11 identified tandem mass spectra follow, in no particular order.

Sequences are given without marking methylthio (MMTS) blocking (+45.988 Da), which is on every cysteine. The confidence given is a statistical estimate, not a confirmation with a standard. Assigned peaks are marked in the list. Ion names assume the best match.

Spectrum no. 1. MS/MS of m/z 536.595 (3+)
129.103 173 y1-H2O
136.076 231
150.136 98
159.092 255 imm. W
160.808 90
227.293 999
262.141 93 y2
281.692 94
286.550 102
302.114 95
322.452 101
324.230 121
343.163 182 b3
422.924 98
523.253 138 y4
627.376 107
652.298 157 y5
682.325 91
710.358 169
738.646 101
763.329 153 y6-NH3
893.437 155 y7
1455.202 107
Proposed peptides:
- INDWVSLQENFDK (0.90)
Formula: C72H106N18O24
Residues the ladder does not order: I1-D3, W4-S6, L7-Q8, N10-F11, D12-K13

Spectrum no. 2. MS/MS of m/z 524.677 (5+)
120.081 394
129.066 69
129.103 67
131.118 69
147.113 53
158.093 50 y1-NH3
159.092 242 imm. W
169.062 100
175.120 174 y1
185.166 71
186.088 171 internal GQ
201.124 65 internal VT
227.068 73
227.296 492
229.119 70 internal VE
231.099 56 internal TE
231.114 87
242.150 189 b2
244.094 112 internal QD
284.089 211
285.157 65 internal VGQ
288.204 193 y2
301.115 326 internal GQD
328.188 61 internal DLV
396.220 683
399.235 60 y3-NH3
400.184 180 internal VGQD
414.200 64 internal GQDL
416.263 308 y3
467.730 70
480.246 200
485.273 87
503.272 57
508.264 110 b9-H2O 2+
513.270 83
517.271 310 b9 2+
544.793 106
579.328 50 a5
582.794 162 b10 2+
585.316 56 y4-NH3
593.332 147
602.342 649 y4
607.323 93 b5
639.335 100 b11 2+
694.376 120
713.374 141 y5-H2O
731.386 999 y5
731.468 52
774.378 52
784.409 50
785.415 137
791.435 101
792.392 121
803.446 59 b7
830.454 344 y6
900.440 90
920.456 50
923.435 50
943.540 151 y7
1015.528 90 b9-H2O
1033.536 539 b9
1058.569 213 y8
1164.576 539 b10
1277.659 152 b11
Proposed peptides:
- LQVEHPVTEMIVGQDLVEWQIR (0.99)
Formula: C117H187N31O35S
Residues the ladder does not order: L1-Q2, V3-H5, P6-V7, T8-E9, V12-Q14

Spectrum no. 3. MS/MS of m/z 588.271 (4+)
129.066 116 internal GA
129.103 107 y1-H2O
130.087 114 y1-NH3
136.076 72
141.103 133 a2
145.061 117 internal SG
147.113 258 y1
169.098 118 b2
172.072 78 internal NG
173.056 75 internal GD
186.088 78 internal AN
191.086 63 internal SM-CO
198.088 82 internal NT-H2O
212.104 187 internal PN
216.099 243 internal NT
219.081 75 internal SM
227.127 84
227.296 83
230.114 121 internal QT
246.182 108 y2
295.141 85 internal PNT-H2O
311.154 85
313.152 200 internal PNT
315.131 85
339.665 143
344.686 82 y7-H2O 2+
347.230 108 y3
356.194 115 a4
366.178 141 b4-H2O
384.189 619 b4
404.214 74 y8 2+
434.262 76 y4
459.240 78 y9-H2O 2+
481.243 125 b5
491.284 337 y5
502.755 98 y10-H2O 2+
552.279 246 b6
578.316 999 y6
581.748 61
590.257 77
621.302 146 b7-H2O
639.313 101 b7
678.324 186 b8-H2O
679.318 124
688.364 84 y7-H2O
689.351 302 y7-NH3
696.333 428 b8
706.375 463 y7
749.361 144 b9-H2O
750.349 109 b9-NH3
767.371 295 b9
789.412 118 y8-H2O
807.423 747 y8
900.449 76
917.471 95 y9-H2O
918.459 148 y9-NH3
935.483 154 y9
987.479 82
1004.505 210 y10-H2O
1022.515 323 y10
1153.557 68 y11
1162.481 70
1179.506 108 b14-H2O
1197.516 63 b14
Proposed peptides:
- APNTPASGANGDGSMSQTQSGSTVK (0.95)
Formula: C92H152N30O40S
Residues the ladder does not order: A1-P2, N3-T4, N10-S14

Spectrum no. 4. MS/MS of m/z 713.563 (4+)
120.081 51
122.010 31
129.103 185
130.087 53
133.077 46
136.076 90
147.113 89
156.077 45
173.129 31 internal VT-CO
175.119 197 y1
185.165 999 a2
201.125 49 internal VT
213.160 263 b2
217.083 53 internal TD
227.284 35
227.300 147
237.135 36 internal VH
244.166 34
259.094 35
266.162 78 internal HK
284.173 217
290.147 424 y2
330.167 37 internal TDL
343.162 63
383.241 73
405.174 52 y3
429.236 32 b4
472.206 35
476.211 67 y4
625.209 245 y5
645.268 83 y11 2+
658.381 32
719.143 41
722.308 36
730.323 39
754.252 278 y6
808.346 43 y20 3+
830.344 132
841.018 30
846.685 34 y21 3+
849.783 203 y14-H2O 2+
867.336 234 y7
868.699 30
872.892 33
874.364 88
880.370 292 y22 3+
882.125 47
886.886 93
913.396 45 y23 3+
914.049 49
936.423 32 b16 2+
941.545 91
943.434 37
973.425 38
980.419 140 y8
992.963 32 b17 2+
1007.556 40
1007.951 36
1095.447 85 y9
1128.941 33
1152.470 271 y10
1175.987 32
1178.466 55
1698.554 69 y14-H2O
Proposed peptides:
- LVTDLTKVHKECCHGDLLECADDR (0.99)
Formula: C115H191N33O39S6
Residues the ladder does not order: L5-C13

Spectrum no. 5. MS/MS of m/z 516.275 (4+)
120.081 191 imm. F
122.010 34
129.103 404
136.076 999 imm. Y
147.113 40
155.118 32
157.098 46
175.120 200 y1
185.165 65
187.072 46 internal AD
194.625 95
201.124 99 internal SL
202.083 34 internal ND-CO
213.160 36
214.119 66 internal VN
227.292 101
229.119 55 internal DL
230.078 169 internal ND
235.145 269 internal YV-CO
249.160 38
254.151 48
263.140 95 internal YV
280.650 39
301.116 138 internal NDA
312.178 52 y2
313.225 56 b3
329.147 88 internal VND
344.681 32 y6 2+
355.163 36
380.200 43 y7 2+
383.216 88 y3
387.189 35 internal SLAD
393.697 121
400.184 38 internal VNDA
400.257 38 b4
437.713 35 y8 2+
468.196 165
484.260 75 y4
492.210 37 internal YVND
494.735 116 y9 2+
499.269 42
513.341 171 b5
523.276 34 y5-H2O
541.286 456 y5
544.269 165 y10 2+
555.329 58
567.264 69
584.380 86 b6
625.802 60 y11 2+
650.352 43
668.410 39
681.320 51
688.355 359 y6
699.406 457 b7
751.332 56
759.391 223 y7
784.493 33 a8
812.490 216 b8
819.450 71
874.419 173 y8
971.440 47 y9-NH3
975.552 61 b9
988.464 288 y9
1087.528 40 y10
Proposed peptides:
- KLASLADLYVNDAFGTAHR (0.99)
Formula: C92H144N26O28
Residues the ladder does not order: K1-A3

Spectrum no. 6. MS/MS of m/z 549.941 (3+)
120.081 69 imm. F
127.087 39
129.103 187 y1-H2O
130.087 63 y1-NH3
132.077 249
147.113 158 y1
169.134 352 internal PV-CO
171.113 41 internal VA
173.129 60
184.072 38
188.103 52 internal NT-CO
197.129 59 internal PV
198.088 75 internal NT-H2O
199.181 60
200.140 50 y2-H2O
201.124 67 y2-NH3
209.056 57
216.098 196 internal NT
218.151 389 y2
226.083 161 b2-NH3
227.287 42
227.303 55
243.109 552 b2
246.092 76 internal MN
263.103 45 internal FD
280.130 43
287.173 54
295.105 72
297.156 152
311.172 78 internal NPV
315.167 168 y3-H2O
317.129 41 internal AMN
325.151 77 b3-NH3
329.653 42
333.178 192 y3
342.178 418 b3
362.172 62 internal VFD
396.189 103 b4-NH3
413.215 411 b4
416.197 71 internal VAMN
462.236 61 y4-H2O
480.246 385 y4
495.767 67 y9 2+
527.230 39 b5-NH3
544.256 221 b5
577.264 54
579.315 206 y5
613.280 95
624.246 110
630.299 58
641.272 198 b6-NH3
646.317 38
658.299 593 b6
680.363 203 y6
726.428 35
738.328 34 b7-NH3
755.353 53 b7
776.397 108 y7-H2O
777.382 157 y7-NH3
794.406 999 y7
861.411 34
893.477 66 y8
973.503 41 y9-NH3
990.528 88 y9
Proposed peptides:
- NQVAMNPVNTVFDAK (0.99)
Formula: C71H114N20O23S
Residues the ladder does not order: N1-Q2

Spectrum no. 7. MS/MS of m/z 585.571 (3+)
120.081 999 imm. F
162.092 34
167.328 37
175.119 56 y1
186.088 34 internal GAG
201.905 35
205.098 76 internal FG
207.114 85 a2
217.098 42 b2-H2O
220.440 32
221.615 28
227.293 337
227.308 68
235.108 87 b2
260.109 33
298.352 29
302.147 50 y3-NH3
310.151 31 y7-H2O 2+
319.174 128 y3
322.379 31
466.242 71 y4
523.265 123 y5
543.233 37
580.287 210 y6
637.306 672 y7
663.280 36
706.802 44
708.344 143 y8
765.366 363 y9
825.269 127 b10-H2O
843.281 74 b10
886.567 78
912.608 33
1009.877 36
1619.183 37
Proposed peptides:
- FSSCGGGGGSFGAGGGFGSR (0.99)
Formula: C72H103N23O25S2
Residues the ladder does not order: F1-S2, S3-S10, G18-S19

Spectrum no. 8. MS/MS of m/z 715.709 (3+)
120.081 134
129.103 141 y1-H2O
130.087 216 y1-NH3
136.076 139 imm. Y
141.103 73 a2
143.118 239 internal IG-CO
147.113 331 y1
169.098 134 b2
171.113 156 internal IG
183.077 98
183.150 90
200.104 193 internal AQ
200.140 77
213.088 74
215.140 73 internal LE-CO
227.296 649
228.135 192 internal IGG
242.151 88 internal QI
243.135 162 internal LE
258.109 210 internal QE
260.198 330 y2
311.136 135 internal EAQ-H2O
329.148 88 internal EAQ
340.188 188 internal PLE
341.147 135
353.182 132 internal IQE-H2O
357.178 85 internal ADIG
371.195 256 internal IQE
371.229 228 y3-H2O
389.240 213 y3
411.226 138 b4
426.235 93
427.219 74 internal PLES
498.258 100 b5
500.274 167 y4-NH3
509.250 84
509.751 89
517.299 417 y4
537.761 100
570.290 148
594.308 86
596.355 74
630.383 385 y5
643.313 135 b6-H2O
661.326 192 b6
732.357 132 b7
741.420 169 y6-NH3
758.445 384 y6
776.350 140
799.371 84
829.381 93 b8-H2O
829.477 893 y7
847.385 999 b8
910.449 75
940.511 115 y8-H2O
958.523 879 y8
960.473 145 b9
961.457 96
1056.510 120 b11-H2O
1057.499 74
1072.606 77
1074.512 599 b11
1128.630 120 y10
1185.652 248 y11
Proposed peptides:
- APLESYADIGGLEAQIQEIK (0.99)
Formula: C95H153N23O33
Residues the ladder does not order: A1-P2, L3-E4

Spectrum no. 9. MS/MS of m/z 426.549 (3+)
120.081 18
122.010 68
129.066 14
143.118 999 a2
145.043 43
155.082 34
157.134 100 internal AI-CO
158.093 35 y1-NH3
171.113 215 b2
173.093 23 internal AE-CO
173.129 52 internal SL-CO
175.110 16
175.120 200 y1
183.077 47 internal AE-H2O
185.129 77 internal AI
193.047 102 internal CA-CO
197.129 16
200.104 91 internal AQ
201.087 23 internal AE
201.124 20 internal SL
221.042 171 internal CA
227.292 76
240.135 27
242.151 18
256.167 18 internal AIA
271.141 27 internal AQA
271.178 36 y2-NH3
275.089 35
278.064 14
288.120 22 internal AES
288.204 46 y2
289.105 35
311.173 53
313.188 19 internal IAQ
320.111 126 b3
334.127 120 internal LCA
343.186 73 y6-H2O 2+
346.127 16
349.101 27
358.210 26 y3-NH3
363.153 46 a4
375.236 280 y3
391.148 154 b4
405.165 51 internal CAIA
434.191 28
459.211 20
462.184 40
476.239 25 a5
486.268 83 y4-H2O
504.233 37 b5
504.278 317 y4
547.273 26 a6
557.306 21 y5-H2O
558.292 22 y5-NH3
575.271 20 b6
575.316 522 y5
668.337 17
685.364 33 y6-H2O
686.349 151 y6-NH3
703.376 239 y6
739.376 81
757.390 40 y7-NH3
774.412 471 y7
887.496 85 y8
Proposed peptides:
- GLCAIAQAESLR (0.99)
Formula: C52H92N16O17S2
Residues the ladder does not order: G1-L2

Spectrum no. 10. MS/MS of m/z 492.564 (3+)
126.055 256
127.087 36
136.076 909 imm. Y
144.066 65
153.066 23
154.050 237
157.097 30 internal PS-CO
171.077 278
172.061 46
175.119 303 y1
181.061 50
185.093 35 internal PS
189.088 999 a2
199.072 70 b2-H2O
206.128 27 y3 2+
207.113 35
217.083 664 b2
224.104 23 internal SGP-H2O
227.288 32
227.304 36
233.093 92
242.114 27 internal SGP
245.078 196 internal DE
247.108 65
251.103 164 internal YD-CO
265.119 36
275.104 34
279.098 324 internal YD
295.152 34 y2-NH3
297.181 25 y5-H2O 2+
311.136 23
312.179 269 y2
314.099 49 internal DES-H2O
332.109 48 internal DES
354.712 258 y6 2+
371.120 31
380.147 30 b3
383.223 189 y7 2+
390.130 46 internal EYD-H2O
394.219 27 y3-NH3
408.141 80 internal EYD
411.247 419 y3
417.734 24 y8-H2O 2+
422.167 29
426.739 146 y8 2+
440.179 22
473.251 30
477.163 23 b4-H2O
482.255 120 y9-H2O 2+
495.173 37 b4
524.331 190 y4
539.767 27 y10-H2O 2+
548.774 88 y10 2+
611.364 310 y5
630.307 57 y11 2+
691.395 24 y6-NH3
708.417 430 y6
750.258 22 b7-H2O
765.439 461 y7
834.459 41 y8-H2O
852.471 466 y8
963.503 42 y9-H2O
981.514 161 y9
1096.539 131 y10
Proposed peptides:
- SEYDESGPSIVHR (0.99)
Formula: C62H94N18O24
Residues the ladder does not order: S1-E2

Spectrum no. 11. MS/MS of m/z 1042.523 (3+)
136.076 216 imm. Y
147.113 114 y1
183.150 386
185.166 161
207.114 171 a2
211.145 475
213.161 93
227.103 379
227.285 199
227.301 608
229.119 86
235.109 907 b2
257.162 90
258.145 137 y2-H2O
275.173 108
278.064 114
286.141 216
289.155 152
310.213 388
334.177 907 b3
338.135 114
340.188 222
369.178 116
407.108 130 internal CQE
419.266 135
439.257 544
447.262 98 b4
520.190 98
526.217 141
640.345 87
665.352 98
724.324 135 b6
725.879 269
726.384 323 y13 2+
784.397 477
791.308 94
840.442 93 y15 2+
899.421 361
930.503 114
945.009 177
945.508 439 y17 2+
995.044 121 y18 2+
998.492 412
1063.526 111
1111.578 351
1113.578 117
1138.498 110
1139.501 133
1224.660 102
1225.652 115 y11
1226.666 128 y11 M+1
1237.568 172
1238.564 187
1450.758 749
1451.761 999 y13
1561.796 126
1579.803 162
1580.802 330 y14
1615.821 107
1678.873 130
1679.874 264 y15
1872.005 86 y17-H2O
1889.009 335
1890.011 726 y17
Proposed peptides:
- YAVICQENGLVPIVEPEILVDGSHDIEK (0.85)
- other (0.15)
Formula: C138H221N33O45S2
Residues the ladder does not order: Y1-A2, C5-Q6, E7-L10, P12-I13, P16-E17, I18-E27

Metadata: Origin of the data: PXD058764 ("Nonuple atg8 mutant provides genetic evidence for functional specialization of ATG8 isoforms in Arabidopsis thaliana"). Taxon: Arabidopsis thaliana. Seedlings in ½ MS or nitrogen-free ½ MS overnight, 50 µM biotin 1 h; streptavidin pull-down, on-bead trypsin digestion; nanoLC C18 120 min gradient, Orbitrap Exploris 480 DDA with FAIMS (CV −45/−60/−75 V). Sample details: strain: Col-0; material: seedlings, 7-day-old; extract: streptavidin pull-down of biotinylated proteins, on-bead trypsin digest. The digestion used trypsin. Note that the data were acquired on Orbitrap Exploris 480 with HCD fragmentation.